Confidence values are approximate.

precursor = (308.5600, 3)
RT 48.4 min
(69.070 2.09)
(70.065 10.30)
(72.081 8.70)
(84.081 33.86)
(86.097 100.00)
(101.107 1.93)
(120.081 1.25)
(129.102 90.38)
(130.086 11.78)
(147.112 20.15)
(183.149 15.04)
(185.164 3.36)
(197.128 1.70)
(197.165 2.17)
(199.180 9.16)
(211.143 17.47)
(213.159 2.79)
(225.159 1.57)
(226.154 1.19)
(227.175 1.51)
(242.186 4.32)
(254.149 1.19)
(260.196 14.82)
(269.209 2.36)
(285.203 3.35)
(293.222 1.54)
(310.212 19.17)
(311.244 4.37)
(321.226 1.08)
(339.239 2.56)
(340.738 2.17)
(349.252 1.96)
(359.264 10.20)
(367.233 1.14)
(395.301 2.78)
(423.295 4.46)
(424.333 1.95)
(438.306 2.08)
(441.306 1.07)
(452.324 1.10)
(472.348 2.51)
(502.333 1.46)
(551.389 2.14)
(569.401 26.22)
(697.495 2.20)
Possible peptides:
1) LIKPIVLK | confident, 99%
Molecular formula: C46H86N10O9 | Explained intensity: 93% | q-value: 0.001 | Taxon: Mytilus edulis | Stretches of unproven order: none
Peak labels: y1 147.112; y2 260.196; y3 359.264; y4 472.348; y5 569.401; y5^2+ 285.203; y6 697.495; y6^2+ 349.252; b2 227.175; b4 452.324; y1-H2O 129.102; y1-NH3 130.086; y2-H2O 242.186; y6-NH3^2+ 340.738; a2 199.180; PI-CO internal 183.149; IV-CO internal 185.164; PI internal 211.143; IV internal 213.159; KP internal 226.154; PIV internal 310.212; IKP internal 339.239; PIVL internal 423.295; KPIV internal 438.306; P immonium 70.065; V immonium 72.081; K-NH3 immonium 84.081; L/I immonium 86.097; K immonium 101.107

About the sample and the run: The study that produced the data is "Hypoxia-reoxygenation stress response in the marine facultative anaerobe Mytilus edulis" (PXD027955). The biological material was derived from Mytilus edulis. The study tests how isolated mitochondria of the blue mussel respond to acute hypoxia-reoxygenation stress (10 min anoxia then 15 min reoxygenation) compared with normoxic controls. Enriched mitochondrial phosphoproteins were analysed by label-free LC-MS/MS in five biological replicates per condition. Protein cleavage by trypsin. The peptides were measured on Q Exactive.